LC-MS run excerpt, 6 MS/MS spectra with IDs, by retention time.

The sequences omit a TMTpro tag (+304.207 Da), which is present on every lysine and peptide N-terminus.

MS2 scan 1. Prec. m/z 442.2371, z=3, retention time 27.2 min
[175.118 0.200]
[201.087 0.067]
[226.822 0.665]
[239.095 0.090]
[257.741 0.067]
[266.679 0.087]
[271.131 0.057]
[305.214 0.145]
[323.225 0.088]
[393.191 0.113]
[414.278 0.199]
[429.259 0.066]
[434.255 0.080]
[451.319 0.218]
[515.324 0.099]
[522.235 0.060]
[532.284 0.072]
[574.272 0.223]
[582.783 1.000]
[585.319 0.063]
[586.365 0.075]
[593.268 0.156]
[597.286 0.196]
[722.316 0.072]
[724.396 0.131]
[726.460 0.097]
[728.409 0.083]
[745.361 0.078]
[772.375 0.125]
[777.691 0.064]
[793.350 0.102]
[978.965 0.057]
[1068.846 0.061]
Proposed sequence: ARAEAEMSR
P(correct): 0.99
Could also be: none
Marked peaks:
175.118,y1
593.268,y5
305.214,cleaved tag
393.191,y3
793.350,y7
515.324,b2-NH3
266.679,b2^2
586.365,b3-NH3
532.284,b7^2
722.316,y6
522.235,y4

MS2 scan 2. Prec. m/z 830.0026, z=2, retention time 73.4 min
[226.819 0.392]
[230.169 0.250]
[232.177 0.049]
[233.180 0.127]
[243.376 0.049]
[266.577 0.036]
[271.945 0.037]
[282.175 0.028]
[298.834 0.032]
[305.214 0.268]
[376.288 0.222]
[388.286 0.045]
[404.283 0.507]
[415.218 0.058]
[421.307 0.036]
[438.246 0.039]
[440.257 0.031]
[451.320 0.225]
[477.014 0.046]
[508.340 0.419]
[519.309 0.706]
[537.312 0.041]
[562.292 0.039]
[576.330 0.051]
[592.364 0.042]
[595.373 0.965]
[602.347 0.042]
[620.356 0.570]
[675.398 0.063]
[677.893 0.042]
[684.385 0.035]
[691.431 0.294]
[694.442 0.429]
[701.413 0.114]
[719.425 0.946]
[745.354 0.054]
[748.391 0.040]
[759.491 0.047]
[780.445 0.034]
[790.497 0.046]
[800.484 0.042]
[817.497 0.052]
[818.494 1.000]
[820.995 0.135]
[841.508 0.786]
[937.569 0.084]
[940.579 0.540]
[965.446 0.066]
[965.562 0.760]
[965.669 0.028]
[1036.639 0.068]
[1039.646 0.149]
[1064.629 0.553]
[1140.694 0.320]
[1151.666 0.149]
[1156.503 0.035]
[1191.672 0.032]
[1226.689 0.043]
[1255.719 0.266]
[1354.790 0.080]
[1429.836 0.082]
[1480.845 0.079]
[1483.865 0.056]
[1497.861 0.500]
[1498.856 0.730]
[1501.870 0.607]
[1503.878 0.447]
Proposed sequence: VDTVVFVSGK
P(correct): 0.99
Could also be: none
Marked peaks:
818.494,b5
595.373,y3
719.425,b4
841.508,y5
965.562,b6
519.309,b2
620.356,b3
1064.629,b7
940.579,y6
404.283,b1
694.442,y4
508.340,y2
1140.694,y8
691.431,a4
305.214,cleaved tag
1255.719,y9
451.320,y1
376.288,a1
1039.646,y7
1151.666,b8
820.995,p-H2O^2
701.413,b4-H2O
937.569,a6
1036.639,a7
415.218,internal-DTVV
790.497,a5
602.347,b3-H2O
592.364,a3
800.484,b5-H2O

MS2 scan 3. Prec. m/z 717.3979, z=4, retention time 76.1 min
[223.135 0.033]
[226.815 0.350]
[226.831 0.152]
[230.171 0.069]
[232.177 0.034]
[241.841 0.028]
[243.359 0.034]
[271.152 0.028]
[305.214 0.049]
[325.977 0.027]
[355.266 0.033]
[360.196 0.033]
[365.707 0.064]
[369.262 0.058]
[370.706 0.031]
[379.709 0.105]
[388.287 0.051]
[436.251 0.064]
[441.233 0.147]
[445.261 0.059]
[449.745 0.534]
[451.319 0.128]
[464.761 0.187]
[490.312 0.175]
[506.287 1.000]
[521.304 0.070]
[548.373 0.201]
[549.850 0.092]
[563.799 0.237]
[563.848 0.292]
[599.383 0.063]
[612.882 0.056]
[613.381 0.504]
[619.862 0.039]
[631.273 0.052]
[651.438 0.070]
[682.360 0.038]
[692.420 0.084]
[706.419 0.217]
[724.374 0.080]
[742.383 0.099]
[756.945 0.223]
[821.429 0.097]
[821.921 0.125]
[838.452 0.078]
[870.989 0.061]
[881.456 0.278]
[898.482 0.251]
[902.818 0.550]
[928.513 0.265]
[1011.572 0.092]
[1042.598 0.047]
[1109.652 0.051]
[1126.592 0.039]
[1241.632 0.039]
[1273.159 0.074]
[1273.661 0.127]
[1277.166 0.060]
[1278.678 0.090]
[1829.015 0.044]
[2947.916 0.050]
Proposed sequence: KNQFVWTIDDIPAGVENRR
P(correct): 0.99
Could also be: none
Marked peaks:
506.287,y9^2
449.745,y8^2
613.381,b5^2
563.848,b4^2
881.456,y8-NH3
928.513,b10^2
898.482,y8
563.799,y10^2
756.945,b7^2
706.419,b6^2
490.312,b3^2
441.233,y8-NH3^2
821.429,y14^2
1011.572,y9
870.989,b9^2
445.261,y3
369.262,b1^2
1109.652,b4-NH3
305.214,cleaved tag
1241.632,y11
1126.592,y10
223.135,y3^2
271.152,internal-NR

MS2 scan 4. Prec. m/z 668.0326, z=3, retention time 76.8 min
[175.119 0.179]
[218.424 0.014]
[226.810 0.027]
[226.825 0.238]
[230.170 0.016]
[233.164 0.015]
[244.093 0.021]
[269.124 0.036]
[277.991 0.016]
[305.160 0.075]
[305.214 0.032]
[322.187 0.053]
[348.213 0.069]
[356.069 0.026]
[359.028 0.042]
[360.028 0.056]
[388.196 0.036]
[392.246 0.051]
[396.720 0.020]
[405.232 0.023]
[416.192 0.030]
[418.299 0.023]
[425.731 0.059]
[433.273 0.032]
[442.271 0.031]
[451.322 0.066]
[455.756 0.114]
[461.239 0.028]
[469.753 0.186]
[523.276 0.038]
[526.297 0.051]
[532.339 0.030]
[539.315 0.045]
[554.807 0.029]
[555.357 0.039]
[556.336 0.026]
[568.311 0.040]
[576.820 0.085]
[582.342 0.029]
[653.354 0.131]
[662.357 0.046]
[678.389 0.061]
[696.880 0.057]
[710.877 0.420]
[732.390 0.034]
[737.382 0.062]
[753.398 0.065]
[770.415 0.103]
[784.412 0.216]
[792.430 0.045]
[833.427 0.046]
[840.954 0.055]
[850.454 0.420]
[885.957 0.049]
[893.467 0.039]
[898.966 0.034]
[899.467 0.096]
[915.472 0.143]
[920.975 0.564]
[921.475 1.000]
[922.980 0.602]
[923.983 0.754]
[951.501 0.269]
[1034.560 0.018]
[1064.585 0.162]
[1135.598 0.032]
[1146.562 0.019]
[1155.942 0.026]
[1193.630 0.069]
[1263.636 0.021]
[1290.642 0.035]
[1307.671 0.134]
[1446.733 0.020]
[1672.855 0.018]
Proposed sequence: SFRNEITPGNFIFR
P(correct): 0.99
Could also be: none
Marked peaks:
921.475,b5-NH3
710.877,b10^2
850.454,y7
951.501,y8
784.412,b11^2
469.753,b5^2
175.119,y1
1064.585,y9
1307.671,y11
576.820,b7^2
305.160,y2-NH3
348.213,b3^2
1193.630,y10
753.398,y6
678.389,b3-NH3
425.731,y7^2
840.954,b12^2
322.187,y2
526.297,b6^2
392.246,b1
662.357,p-NH3^3
833.427,y7-NH3
539.315,b2
792.430,b4-NH3
568.311,b7-NH3^2
269.124,internal-PGN
1290.642,y11-NH3
732.390,y12^2
305.214,cleaved tag
1135.598,b7-NH3
416.192,internal-PGNF
582.342,y4
461.239,b5-NH3^2
405.232,b4^2
244.093,internal-NE
396.720,b4-NH3^2
1034.560,b6-NH3

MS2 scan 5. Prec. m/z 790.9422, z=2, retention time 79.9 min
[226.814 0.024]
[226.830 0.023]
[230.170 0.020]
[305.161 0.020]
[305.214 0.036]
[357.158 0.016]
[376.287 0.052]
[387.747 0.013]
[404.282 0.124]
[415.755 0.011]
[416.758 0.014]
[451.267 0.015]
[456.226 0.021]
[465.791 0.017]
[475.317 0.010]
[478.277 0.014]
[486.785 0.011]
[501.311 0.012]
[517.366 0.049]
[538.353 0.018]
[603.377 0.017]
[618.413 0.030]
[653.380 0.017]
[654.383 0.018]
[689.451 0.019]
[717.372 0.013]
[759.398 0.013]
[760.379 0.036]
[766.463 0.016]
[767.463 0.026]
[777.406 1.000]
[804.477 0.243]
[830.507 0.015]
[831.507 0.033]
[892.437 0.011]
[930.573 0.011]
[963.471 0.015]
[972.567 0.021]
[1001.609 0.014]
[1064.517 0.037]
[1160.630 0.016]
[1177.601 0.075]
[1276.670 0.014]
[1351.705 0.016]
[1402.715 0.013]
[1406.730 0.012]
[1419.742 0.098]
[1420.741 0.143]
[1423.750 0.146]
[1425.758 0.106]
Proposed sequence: VLTADPAMGVFR
P(correct): 0.99
Could also be: none
Marked peaks:
777.406,y7
804.477,b5
404.282,b1
1177.601,y11
376.287,a1
517.366,b2
1064.517,y10
760.379,y7-NH3
305.214,cleaved tag
618.413,b3
972.567,b7
456.226,internal-PAMGV
305.161,y2-NH3
689.451,b4
357.158,internal-PAMG
1160.630,b9
963.471,y9
478.277,y4
892.437,y8

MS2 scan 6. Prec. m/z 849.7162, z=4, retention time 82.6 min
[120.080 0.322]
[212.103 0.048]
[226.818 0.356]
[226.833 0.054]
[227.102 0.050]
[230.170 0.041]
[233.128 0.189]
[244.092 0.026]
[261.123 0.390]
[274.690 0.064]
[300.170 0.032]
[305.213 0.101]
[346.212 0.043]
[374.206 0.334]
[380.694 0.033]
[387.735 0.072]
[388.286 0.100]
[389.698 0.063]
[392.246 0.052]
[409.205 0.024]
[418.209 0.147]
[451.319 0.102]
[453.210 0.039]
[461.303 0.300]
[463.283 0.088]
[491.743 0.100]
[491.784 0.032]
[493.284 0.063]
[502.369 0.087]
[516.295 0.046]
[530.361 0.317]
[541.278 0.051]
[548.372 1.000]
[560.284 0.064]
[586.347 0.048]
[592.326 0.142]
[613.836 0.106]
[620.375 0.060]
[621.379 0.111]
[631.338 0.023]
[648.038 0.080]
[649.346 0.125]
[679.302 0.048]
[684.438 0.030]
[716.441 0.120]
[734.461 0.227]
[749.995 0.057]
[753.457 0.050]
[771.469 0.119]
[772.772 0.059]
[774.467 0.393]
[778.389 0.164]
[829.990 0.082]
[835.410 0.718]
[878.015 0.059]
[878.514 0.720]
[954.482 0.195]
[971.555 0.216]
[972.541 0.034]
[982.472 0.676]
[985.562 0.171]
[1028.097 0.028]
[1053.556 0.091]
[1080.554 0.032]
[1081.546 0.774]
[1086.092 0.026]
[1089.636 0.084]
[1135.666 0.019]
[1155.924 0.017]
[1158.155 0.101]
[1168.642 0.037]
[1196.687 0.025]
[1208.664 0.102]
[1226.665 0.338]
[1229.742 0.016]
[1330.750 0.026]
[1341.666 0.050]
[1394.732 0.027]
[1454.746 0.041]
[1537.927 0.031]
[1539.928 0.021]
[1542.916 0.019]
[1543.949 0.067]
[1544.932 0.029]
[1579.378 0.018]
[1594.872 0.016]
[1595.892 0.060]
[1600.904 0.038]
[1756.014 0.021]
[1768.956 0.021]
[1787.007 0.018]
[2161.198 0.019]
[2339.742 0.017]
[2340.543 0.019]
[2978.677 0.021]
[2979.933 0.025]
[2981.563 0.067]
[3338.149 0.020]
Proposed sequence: SAEGEGFVPYLWPKPGSPNPEPK
P(correct): 0.99
Could also be: none
Marked peaks:
548.372,y2
1081.546,b8
878.514,y11^2
835.410,b6
982.472,b7
774.467,y4
261.123,internal-PY
1226.665,y9
374.206,internal-PYL
120.080,imm(F)
530.361,y2-H2O
971.555,y12^2
954.482,a7
233.128,internal-PY-CO
985.562,y6
778.389,b5
592.326,b3
649.346,b4
716.441,internal-WPK
771.469,internal-PKPGS
613.836,y9^2
451.319,y1
1208.664,y9-H2O
305.213,cleaved tag
1158.155,y15^2
1053.556,a8
463.283,b2
1089.636,internal-PYLWPK
829.990,y10^2
648.038,y12^3
387.735,y4^2
274.690,y2^2
560.284,internal-PYLW
493.284,y6^2
392.246,b1
227.102,internal-PE
1341.666,b10
212.103,internal-PN
1454.746,b11
453.210,internal-PGSPN
300.170,internal-LW
684.438,internal-PKPG
1028.097,y13^2
244.092,internal-GEG
631.338,b4-H2O
1756.014,y11

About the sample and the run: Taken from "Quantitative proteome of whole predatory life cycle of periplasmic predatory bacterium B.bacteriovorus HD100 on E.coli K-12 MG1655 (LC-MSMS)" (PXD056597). The sample originates from Bdellovibrio bacteriovorus HD100. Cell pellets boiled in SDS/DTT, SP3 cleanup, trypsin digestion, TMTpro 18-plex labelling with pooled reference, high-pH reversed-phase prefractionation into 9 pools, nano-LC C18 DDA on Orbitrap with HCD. Sample details: strain: HD100 and K-12 MG1655; material: cell pellet; genotype: wild type; medium: Ca/HEPES buffer. Proteins were proteolysed with trypsin. What were the spectra measured on? Orbitrap Fusion Lumos.